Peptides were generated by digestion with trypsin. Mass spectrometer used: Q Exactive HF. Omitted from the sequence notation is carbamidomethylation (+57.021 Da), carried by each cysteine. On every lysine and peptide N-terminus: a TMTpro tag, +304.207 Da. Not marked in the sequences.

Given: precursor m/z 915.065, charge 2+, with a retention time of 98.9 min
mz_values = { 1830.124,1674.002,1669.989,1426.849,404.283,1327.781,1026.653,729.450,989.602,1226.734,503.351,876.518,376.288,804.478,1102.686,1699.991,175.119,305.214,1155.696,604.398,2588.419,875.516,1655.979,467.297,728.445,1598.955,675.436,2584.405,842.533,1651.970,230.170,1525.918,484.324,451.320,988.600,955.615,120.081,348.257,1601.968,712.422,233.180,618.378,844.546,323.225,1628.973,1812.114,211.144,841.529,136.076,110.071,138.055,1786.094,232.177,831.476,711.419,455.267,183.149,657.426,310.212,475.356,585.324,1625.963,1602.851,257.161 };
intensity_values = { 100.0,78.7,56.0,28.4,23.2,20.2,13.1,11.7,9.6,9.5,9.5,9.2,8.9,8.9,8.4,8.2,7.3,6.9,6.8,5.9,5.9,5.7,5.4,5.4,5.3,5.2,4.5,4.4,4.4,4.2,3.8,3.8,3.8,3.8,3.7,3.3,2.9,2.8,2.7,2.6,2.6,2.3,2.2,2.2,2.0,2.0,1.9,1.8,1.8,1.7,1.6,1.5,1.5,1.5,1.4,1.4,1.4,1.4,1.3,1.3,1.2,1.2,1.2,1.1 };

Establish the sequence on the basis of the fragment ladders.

The precursor has m/z 915.065 and charge 2+, which gives a neutral mass of 1828.115 Da.

The y ions, taken from the C-terminus, build up from water plus a proton (19.018):
y1 175.119: +156.101 = R
y? 484.324: +309.205 = an unresolved gap
y? 728.445: +244.121 = possibly F + P, or L/I + M
y? 841.529: +113.084 = L/I
Spacing between the final y ion and MH+: 987.59 = an unresolved gap

b ladder from the N-terminus, baseline proton = 1.007:
b1 404.283: +403.276 = V with the terminal +304.21
b2 503.351: +99.068 = V
b3 604.398: +101.047 = T
b4 675.436: +71.038 = A
b5 804.478: +129.042 = E
b6 875.516: +71.038 = A
b7 988.600: +113.084 = L/I

Reading, N- to C-terminus: VVTAEALL(244.121 Da)(309.205 Da)R (unresolved stretches are given as masses). L = Leu or Ile.

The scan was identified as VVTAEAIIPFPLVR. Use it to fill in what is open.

Gap 244.121 -> PF (244.121)
Gap 309.205 -> PLV (309.205)
Peptide mass: 1828.115 Da (calculated).

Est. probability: 0.99
Ions assigned: Imm-F at 120.081, y1 at 175.119, y2-NH3 at 257.161, whole tag at 305.214, PLV internal at 310.212, a1 at 376.288, b1 at 404.283, IPFP internal at 455.267, y4-NH3 at 467.297, a2 at 475.356, y4 at 484.324, b2 at 503.351, b3 at 604.398, b4-H2O at 657.426, b4 at 675.436, y6-NH3 at 711.419, y6 at 728.445, b5 at 804.478, y7 at 841.529, b6 at 875.516, b7 at 988.600